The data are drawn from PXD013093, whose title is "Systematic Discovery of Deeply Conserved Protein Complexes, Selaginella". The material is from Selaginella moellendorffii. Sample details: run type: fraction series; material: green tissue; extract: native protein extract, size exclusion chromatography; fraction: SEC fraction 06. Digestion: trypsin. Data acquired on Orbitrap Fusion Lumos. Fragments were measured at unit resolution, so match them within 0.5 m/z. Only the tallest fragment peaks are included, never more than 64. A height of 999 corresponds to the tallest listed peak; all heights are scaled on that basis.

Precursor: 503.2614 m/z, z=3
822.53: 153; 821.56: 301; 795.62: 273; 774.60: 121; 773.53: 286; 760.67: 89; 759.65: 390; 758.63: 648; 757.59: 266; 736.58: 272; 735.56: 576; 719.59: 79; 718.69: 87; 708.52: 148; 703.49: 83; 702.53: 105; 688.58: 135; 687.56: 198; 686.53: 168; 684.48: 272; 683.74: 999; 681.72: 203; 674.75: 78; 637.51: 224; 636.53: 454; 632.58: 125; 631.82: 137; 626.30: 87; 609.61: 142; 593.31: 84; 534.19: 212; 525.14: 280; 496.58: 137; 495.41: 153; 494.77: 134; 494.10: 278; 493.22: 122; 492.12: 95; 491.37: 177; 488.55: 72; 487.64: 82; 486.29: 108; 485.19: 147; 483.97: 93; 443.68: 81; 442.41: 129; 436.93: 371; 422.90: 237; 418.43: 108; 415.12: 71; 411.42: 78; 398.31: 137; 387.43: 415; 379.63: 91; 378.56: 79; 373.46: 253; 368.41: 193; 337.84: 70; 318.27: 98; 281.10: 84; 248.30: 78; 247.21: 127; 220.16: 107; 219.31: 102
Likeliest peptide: AAFHQFAVENFVK
ID confidence: high, 99%
Modified residues: none; Mass error: +0.3 ppm; Explained intensity: 35%; Bonds covered: 5 of 12; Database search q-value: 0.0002; Precursor neutral mass: 1506.762 Da
What each peak is:
- 368.41: y6++
- 378.56: b7-H2O++
- 387.43: b7++
- 436.93: b8++
- 636.53: y5+
- 637.51: y5+ M+1
- 681.72: b12++
- 683.74: y11++
- 702.53: b6+
- 735.56: y6+
- 736.58: y6+ M+1
- 773.53: b7+
- 774.60: b7+ M+1